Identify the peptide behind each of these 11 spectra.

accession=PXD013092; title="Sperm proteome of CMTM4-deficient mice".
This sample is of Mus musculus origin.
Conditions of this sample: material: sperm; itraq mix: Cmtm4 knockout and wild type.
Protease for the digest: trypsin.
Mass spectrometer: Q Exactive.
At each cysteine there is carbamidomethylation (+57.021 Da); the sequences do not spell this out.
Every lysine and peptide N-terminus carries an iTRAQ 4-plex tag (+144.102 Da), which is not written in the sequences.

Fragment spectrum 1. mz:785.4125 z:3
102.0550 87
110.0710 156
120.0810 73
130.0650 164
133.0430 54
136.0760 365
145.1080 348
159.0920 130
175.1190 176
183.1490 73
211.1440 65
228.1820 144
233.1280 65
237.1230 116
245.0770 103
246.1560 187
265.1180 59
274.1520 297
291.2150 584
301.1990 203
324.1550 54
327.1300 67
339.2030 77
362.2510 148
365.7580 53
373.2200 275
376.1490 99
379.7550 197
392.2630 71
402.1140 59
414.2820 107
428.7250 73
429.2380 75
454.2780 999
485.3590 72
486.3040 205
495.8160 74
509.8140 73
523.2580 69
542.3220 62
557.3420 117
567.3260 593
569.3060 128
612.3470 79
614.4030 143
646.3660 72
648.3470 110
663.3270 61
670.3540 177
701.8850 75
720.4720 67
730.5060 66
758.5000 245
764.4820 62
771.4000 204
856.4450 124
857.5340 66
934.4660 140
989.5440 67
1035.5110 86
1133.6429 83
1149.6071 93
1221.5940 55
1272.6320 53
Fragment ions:
291.2150 y1 +K
454.2780 y2 +Y
569.3060 y3 +D
670.3540 y4 +T
771.4000 y5 +T
934.4660 y6 +Y
1035.5110 y7 +T
1221.5940 y8 +W
274.1520 b1 +E
373.2200 b2 +V
486.3040 b3 +I
758.5000 b4 +K
379.7550 b4^2+
509.8140 b6^2+ +PY
1133.6429 b7 +D
567.3260 b7^2+
701.8850 b9-H2O^2+
246.1560 a1
730.5060 a4
237.1230 internal-TY-CO
265.1180 internal-TY
376.1490 internal-PYD
485.3590 internal-VIK
648.3470 internal-KPYD
102.0550 imm. E
136.0760 imm. Y
159.0920 imm. W
145.1080 tag ion
Suggested sequence: EVIKPYDWTYTTDYK (0.99)
Calculated mass: 2353.2207 Da; Protein: TIP41-like protein (Tiprl, Q8BH58); Neutral mass: 2353.216 Da; Residues the ladder does not order: P5-Y6

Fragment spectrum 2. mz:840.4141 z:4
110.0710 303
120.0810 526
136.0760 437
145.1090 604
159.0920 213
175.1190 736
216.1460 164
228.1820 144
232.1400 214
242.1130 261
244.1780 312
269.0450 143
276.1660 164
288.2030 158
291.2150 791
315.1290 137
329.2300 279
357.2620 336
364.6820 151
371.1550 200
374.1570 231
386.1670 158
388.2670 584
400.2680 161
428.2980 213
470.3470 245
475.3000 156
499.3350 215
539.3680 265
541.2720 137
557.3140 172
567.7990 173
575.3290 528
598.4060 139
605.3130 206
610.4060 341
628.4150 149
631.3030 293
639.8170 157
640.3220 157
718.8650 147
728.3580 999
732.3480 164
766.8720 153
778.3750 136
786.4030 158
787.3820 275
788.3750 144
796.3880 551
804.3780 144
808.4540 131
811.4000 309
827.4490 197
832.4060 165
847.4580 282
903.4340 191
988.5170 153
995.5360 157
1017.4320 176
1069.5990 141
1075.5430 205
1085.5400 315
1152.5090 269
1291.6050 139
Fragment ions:
175.1190 y1 +R
276.1660 y2 +T
631.3030 y5 +PEE
728.3580 y6 +P
364.6820 y6^2+
988.5170 y8 +FL
1075.5430 y9 +S
1291.6050 y11 +ES
232.1400 b1 +S
847.4580 b5
605.3130 b9^2+
567.7990 b8-H2O^2+
639.8170 b10-H2O^2+
640.3220 b10-NH3^2+
811.4000 b13-H2O^2+
120.0810 imm. F
145.1090 tag ion
Suggested sequence: SKPMDFSAGSNQTVLTDESSFLPPEETR (0.90)
Calculated mass: 3357.6278 Da; Protein: Equatorin (Eqtn, Q9D9V2); Neutral mass: 3357.627 Da; Residues the ladder does not order: K2-D5, F6-G9, S10-D17, E18-S19, F21-L22, P24-E26

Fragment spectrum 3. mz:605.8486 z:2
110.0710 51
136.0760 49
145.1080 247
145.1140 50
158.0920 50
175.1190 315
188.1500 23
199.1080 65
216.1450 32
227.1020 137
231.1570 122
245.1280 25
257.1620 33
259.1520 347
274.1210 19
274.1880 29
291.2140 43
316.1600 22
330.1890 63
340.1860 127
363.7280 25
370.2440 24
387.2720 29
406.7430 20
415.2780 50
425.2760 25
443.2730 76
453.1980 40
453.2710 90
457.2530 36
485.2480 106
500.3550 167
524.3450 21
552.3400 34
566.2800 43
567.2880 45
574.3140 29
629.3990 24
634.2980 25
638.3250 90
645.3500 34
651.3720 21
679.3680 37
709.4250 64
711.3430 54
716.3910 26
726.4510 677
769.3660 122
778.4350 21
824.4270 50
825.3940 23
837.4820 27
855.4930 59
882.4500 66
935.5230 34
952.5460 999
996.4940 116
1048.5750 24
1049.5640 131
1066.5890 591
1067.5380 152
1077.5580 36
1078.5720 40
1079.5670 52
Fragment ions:
175.1190 y1 +R
274.1880 y2 +V
387.2720 y3 +L
500.3550 y4 +L
629.3990 y5 +E
726.4510 y6 +P
363.7280 y6^2+
855.4930 y7 +E
952.5460 y8 +P
259.1520 b1 +N
485.2480 b3 +PE
711.3430 b5 +PE
824.4270 b6 +L
158.0920 y1-NH3
257.1620 y2-NH3
370.2440 y3-NH3
709.4250 y6-NH3
837.4820 y7-H2O
935.5230 y8-NH3
231.1570 a1
457.2530 a3
199.1080 internal-PE-CO
227.1020 internal-PE
340.1860 internal-PEL
453.1980 internal-PEPE
453.2710 internal-PELL
552.3400 internal-PELLV
566.2800 internal-PEPEL
679.3680 internal-PEPELL
145.1080 tag ion
Suggested sequence: NPEPELLVR (0.99)
Calculated mass: 1209.6839 Da; Protein: Neutral alpha-glucosidase AB (Ganab, Q8BHN3); Neutral mass: 1209.683 Da; Residues the ladder does not order: none

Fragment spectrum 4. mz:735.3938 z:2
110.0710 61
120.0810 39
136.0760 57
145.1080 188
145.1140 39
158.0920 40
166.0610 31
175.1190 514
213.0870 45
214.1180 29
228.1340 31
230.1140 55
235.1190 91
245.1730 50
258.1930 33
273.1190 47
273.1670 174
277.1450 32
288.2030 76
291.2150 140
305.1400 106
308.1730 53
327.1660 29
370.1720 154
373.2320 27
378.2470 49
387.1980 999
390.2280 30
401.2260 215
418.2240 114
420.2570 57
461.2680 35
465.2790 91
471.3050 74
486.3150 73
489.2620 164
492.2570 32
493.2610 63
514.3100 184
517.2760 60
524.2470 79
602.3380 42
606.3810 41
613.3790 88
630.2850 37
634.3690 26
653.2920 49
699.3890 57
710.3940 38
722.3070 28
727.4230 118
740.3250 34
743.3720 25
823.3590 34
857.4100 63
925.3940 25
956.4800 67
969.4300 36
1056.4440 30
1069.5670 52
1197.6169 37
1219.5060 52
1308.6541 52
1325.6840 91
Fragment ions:
175.1190 y1 +R
387.1980 y3 +PD
630.2850 y6 +AGD
743.3720 y7 +I
857.4100 y8 +N
956.4800 y9 +V
1069.5670 y10 +L
1197.6169 y11 +Q
273.1670 b1 +Q
401.2260 b2 +Q
514.3100 b3 +L
613.3790 b4 +V
727.4230 b5 +N
158.0920 y1-NH3
273.1190 y2-NH3
370.1720 y3-NH3
710.3940 b5-NH3
245.1730 a1
373.2320 a2
486.3150 a3
213.0870 internal-DP
214.1180 internal-VN
228.1340 internal-NI
145.1080 tag ion
Suggested sequence: QQLVNIAGDPDR (0.99)
Calculated mass: 1468.7756 Da; Protein: Anthrax toxin receptor-like (Antxrl, Q8BVM2); Neutral mass: 1468.773 Da; Residues the ladder does not order: A7-D9, P10-D11

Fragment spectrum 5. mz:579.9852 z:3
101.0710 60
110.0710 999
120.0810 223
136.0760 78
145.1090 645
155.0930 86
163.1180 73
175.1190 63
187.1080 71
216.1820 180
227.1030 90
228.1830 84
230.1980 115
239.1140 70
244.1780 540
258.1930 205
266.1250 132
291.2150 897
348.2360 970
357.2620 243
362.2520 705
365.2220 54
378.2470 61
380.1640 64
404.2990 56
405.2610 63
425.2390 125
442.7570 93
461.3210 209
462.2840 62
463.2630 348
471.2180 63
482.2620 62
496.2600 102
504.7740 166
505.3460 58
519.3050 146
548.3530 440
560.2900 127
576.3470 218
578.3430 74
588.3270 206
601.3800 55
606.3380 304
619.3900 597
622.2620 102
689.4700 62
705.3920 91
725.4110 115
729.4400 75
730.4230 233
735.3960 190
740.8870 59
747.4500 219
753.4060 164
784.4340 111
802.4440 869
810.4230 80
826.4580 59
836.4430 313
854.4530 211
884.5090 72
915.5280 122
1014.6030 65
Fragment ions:
291.2150 y1 +K
362.2520 y2 +A
461.3210 y3 +V
548.3530 y4 +S
619.3900 y5 +A
747.4500 y6 +Q
884.5090 y7 +H
442.7570 y7^2+
740.8870 y13^2+
258.1930 b1 +L
405.2610 b2 +F
462.2840 b3 +G
519.3050 b4 +G
606.3380 b5 +S
753.4060 b6 +F
854.4530 b7 +T
496.2600 b8^2+ +H
560.2900 b9^2+ +Q
601.3800 y5-H2O
729.4400 y6-H2O
730.4230 y6-NH3
365.2220 y6-H2O^2+
588.3270 b5-H2O
735.3960 b6-H2O
836.4430 b7-H2O
230.1980 a1
578.3430 a5
725.4110 a6
826.4580 a7
187.1080 internal-SV
239.1140 internal-TH
266.1250 internal-HQ
101.0710 imm. Q
110.0710 imm. H
120.0810 imm. F
145.1090 tag ion
Suggested sequence: LFGGSFTHQASVAK (0.90)
Calculated mass: 1736.9453 Da; Neutral mass: 1736.934 Da; Residues the ladder does not order: none

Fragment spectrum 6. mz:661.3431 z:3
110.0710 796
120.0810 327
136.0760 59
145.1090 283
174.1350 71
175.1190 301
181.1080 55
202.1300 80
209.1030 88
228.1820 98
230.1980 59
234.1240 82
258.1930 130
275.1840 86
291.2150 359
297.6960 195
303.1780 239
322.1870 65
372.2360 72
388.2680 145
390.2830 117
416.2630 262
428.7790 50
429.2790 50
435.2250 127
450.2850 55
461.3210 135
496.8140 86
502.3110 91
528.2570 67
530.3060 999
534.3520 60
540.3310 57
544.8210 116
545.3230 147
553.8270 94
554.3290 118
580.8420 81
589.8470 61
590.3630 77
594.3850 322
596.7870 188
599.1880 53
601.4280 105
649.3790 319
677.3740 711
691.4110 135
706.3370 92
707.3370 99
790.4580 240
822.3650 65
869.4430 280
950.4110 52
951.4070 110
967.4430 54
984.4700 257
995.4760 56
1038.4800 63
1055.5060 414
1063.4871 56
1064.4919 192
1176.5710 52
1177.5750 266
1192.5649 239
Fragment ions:
175.1190 y1 +R
322.1870 y2 +F
594.3850 y3 +K
297.6960 y3^2+
869.4430 y5 +CD
435.2250 y5^2+
984.4700 y6 +D
1055.5060 y7 +A
528.2570 y7^2+
1192.5649 y8 +H
596.7870 y8^2+
202.1300 b1 +G
303.1780 b2 +T
416.2630 b3 +I
530.3060 b4 +N
677.3740 b5 +F
790.4580 b6 +L
967.4430 y6-NH3
1038.4800 y7-NH3
174.1350 a1
275.1840 a2
388.2680 a3
502.3110 a4
649.3790 a5
181.1080 internal-HA-CO
209.1030 internal-HA
110.0710 imm. H
120.0810 imm. F
145.1090 tag ion
Suggested sequence: GTINFLHADCDKFR (0.99)
Calculated mass: 1981.0084 Da; Protein: Endoplasmic reticulum resident protein 44 (Erp44, Q9D1Q6); Neutral mass: 1981.007 Da; Residues the ladder does not order: C10-D11

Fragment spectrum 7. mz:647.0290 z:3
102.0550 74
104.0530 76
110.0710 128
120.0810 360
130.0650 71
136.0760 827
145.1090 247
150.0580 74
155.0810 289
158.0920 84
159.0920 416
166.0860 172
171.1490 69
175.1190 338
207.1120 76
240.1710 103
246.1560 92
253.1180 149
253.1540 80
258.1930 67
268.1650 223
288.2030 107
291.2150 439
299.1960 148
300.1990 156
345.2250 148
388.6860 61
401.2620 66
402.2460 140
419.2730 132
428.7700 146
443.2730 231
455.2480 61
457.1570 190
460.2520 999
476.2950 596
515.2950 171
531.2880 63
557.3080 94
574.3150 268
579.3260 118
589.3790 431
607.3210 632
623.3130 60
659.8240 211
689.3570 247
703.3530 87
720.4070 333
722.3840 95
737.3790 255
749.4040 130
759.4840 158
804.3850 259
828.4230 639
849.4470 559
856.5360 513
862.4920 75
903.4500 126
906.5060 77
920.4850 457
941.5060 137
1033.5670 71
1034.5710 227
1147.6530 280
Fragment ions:
291.2150 y1 +K
419.2730 y2 +Q
476.2950 y3 +G
589.3790 y4 +L
759.4840 y6 +GI
856.5360 y7 +P
428.7700 y7^2+
246.1560 b1 +T
345.2250 b2 +V
460.2520 b3 +D
607.3210 b4 +F
720.4070 b5 +L
849.4470 b6 +E
920.4850 b7 +A
401.2620 y2-H2O
402.2460 y2-NH3
579.3260 a4
155.0810 internal-PG
268.1650 internal-PGI
102.0550 imm. E
120.0810 imm. F
136.0760 imm. Y
145.1090 tag ion
Suggested sequence: TVDFLEAYPGILGQK (0.99)
Calculated mass: 1938.0706 Da; Protein: Peroxisomal acyl-coenzyme A oxidase 3 (Acox3, Q9EPL9); Neutral mass: 1938.065 Da; Residues the ladder does not order: G10-I11

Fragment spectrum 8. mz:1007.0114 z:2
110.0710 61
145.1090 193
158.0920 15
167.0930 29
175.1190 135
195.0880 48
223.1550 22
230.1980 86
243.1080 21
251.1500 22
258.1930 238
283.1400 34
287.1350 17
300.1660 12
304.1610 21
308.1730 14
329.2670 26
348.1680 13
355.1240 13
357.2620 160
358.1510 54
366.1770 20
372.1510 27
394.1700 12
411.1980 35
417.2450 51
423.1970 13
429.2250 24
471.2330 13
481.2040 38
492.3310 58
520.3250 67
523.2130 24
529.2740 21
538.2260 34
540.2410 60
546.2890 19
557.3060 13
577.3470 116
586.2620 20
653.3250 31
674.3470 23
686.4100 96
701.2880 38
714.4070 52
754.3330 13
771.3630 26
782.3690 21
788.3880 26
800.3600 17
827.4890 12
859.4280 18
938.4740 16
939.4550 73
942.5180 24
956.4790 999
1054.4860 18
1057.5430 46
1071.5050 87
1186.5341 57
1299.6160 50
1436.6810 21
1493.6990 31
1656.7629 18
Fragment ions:
175.1190 y1 +R
304.1610 y2 +E
417.2450 y3 +I
546.2890 y4 +E
674.3470 y5 +Q
788.3880 y6 +N
859.4280 y7 +A
956.4790 y8 +P
1071.5050 y9 +D
1186.5341 y10 +D
1299.6160 y11 +L
1436.6810 y12 +H
1493.6990 y13 +G
1656.7629 y14 +Y
258.1930 b1 +I
357.2620 b2 +V
520.3250 b3 +Y
577.3470 b4 +G
714.4070 b5 +H
827.4890 b6 +L
942.5180 b7 +D
1057.5430 b8 +D
529.2740 b8^2+
158.0920 y1-NH3
287.1350 y2-NH3
771.3630 y6-NH3
938.4740 y8-H2O
939.4550 y8-NH3
1054.4860 y9-NH3
230.1980 a1
329.2670 a2
492.3310 a3
686.4100 a5
167.0930 internal-GH-CO
195.0880 internal-GH
223.1550 internal-HL-CO
243.1080 internal-NQ
251.1500 internal-HL
283.1400 internal-PAN
308.1730 internal-GHL
358.1510 internal-YGH
366.1770 internal-HLD
372.1510 internal-NQE
411.1980 internal-PANQ
423.1970 internal-GHLD
471.2330 internal-YGHL
481.2040 internal-HLDD
540.2410 internal-PANQE
653.3250 internal-PANQEI
110.0710 imm. H
145.1090 tag ion
Suggested sequence: IVYGHLDDPANQEIER (0.99)
Calculated mass: 2012.0085 Da; Protein: Aconitate hydratase, mitochondrial (Aco2, Q99KI0); Neutral mass: 2012.008 Da; Residues the ladder does not order: none

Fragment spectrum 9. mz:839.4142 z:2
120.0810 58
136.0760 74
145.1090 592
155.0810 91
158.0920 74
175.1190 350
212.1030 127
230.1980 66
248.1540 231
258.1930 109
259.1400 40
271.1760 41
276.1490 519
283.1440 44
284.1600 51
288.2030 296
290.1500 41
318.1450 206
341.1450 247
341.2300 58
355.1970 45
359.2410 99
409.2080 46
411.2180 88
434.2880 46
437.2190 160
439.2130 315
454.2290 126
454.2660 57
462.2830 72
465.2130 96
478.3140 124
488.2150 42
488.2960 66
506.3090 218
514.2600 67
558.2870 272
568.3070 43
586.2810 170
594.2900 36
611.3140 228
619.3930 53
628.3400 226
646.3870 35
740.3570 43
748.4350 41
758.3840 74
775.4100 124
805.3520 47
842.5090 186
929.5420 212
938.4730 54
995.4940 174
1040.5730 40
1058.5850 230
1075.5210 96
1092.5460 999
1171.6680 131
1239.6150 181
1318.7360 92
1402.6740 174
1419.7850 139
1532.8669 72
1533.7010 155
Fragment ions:
175.1190 y1 +R
288.2030 y2 +L
628.3400 y5 +PNE
775.4100 y6 +F
938.4730 y7 +Y
995.4940 y8 +G
1092.5460 y9 +P
1239.6150 y10 +F
1402.6740 y11 +Y
276.1490 b1 +M
439.2130 b2 +Y
586.2810 b3 +F
740.3570 b5 +PG
158.0920 y1-NH3
271.1760 y2-NH3
514.2600 y4-NH3
611.3140 y5-NH3
758.3840 y6-NH3
1075.5210 y9-NH3
248.1540 a1
411.2180 a2
558.2870 a3
155.0810 internal-PG
212.1030 internal-PN
318.1450 internal-PGY
341.1450 internal-PNE
454.2290 internal-PNEL
465.2130 internal-YFPG
488.2150 internal-FPNE
120.0810 imm. F
136.0760 imm. Y
145.1090 tag ion
Suggested sequence: MYFPGYFPNELR (0.99)
Calculated mass: 1676.8143 Da; Protein: Izumo sperm-egg fusion protein 4 (Izumo4, D3Z690); Neutral mass: 1676.814 Da; Residues the ladder does not order: P8-E10

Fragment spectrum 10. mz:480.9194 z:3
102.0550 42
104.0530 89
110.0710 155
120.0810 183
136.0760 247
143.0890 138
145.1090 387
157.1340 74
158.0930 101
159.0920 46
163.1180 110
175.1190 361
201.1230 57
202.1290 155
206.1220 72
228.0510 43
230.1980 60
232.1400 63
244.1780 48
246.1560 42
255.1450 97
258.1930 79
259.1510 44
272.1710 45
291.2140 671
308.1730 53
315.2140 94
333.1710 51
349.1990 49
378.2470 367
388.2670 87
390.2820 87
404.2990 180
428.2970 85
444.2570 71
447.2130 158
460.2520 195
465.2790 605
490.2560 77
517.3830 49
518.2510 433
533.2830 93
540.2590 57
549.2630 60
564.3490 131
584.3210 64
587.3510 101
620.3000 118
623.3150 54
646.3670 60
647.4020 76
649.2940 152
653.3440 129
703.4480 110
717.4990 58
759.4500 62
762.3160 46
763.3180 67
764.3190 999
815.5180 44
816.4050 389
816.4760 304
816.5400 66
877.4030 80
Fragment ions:
291.2140 y1 +K
378.2470 y2 +S
465.2790 y3 +S
564.3490 y4 +V
202.1290 b1 +G
333.1710 b2 +M
447.2130 b4 +GG
518.2510 b5 +A
649.2940 b6 +M
764.3190 b7 +D
877.4030 b8 +L
490.2560 a5
104.0530 imm. M
145.1090 tag ion
Suggested sequence: GMGGAMDLVSSK (0.99)
Calculated mass: 1439.7356 Da; Neutral mass: 1439.736 Da; Residues the ladder does not order: none

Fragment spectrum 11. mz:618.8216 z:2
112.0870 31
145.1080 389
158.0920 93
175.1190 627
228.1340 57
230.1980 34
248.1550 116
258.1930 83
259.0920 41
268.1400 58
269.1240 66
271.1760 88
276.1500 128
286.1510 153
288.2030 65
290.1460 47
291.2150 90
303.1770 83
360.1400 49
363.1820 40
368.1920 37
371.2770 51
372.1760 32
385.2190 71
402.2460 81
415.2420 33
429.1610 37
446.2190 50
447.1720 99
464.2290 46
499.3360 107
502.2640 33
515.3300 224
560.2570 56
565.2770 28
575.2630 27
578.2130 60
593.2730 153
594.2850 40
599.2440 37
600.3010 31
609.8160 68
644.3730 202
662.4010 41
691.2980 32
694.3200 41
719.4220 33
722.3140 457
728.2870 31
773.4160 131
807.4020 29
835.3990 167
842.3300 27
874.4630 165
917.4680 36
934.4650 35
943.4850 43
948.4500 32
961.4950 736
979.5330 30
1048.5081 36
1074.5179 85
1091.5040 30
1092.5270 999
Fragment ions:
175.1190 y1 +R
303.1770 y2 +Q
402.2460 y3 +V
515.3300 y4 +I
644.3730 y5 +E
773.4160 y6 +E
874.4630 y7 +T
961.4950 y8 +S
276.1500 b1 +M
363.1820 b2 +S
464.2290 b3 +T
593.2730 b4 +E
722.3140 b5 +E
835.3990 b6 +I
934.4650 b7 +V
158.0920 y1-NH3
286.1510 y2-NH3
385.2190 y3-NH3
943.4850 y8-H2O
446.2190 b3-H2O
575.2630 b4-H2O
248.1550 a1
565.2770 a4
694.3200 a5
807.4020 a6
609.8160 prec-H2O^2+
228.1340 internal-VQ
259.0920 internal-EE
360.1400 internal-TEE
372.1760 internal-EEI
447.1720 internal-STEE
112.0870 imm. R-NH3
145.1080 tag ion
Suggested sequence: MSTEEIVQR (0.99)
Calculated mass: 1235.6302 Da; Protein: 26S proteasome regulatory subunit 6A (Psmc3, O88685); Neutral mass: 1235.629 Da; Residues the ladder does not order: none